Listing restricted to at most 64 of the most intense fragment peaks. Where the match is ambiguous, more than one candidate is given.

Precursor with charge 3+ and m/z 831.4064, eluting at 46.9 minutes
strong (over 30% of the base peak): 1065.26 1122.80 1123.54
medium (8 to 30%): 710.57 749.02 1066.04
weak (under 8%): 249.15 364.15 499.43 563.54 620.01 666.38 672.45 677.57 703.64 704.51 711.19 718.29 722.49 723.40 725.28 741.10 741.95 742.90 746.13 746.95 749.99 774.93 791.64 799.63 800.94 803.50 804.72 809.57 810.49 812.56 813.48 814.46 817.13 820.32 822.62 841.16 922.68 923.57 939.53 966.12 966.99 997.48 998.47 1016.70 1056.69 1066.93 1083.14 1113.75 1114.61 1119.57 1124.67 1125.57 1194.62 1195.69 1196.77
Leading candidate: FDPTTSYVVEDLKPNTEYAFR
Chance of being right: 0.90
Theoretical neutral mass: 2491.1907 Da
Error: +2.7 ppm
Intensity explained: 8%
Explained peaks: y13^2 (791.64), y15^2 (922.68), y8 (997.48), y12^2 (741.95), y16^2 (966.12), y14^2 (841.16), y17^2 (1016.70), y10^2 (620.01), y9^2 (563.54), y8 isotope (998.47)

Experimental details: Mass spectrometer Orbitrap Fusion ETD, fragmentation CID. Low-resolution MS/MS; allow 0.5 m/z on fragment masses. These are synthetic peptides, not a digest.